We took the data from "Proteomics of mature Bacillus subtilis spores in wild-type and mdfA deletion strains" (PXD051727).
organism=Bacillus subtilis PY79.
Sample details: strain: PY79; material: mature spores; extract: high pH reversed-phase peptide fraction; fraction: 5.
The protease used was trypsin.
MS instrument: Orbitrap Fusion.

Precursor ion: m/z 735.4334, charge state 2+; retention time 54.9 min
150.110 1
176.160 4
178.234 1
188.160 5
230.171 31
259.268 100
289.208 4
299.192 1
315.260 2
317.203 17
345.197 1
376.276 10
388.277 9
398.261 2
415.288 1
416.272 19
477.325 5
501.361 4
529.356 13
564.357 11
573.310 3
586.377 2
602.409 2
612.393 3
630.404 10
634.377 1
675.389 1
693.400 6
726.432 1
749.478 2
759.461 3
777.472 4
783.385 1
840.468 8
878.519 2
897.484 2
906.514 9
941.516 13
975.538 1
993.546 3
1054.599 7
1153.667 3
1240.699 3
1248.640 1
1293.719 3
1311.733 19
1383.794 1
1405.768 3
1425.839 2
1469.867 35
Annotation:
y1 +K(tmt)	376.276
y2 +T	477.325
y3 +S	564.357
y4 +E	693.400
y5 +F	840.468
y6 +T	941.516
y7 +I	1054.599
y8 +V	1153.667
b1 +(tmt)-S	317.203
b2 +V	416.272
b3 +I	529.356
b4 +T	630.404
b5 +F	777.472
b6 +E	906.514
b7 +S	993.546
y4-H2O	675.389
b2-H2O	398.261
b4-H2O	612.393
b5-H2O	759.461
b7-H2O	975.538
a1	289.208
a2	388.277
a3	501.361
a4	602.409
a5	749.478
a6	878.519
parent-H2O²⁺	726.432
parent	1469.867
whole tag	230.171
Suggested sequence: (tmt)-SVITFESTK(tmt) 0.99
Elemental formula: C61[13C]8H114N12[15N]2O20
Monoisotopic mass: 1468.8543 Da
Bonds covered: 8 of 8
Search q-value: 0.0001
Protein match: Ribonuclease J2 (rnjB, O31760)
Position in protein: 126-134
Organism: Bacillus subtilis